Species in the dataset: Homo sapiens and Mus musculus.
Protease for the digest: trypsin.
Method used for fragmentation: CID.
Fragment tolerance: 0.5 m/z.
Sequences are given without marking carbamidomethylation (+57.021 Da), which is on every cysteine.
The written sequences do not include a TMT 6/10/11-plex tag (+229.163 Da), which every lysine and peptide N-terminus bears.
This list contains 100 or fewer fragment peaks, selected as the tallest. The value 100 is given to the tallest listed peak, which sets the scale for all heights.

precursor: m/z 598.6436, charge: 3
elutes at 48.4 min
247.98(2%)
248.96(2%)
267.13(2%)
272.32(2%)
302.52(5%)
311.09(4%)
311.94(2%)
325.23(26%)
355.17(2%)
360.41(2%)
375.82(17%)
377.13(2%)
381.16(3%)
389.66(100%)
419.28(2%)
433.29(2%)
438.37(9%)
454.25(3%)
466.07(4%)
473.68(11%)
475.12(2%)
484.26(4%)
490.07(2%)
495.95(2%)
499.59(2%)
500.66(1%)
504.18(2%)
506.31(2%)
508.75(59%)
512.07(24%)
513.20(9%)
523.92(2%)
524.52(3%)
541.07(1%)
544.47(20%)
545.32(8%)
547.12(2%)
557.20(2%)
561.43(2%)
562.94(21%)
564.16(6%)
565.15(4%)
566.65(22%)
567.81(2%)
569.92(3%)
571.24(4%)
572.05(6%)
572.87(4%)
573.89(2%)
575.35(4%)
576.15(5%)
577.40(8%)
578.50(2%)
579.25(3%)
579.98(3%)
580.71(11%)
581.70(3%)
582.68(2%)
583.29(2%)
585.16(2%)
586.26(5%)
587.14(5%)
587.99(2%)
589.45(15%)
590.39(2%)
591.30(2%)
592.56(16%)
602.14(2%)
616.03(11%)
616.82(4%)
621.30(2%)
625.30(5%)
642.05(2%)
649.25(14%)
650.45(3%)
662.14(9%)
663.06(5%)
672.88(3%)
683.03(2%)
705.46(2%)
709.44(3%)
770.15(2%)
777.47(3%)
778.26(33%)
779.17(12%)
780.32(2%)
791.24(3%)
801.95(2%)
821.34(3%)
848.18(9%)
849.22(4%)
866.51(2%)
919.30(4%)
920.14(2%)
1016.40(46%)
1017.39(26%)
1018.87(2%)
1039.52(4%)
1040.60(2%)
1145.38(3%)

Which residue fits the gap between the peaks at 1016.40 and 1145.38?
With a residue mass of 129.04, glutamate (E) matches the gap of 128.98.

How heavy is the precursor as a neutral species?
Computed: 1792.909 Da. Method: (m/z − 1.00728) × 3.

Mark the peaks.
| m/z | ion |
|---|---|
| 662.14 | y(6) |
| 791.24 | y(7) +E |
| 848.18 | y(8) +G |
| 919.30 | y(9) +A |
| 1016.40 | y(10) +P |
| 508.75 | y(10)^2+ |
| 1145.38 | y(11) +E |
| 512.07 | b(3) +GPQ |
| 649.25 | b(4) +H |
| 325.23 | b(4)^2+ |
| 778.26 | b(5) +E |
| 389.66 | b(5)^2+ |
| 438.37 | b(6)^2+ +P |
| 473.68 | b(7)^2+ +A |
| 566.65 | b(9)^2+ +GE |
| 616.03 | b(10)^2+ +V |
| 592.56 | precursor-H2O^3+ |
| 513.20 | b(3) isotope |
| 663.06 | y(6) isotope |
| 779.17 | b(5) isotope |
| 849.22 | y(8) isotope |
| 920.14 | y(9) isotope |
| 1017.39 | y(10) isotope |

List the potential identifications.
1. GPQHEPAGEVGSFPR: 99%

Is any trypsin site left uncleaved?
None present.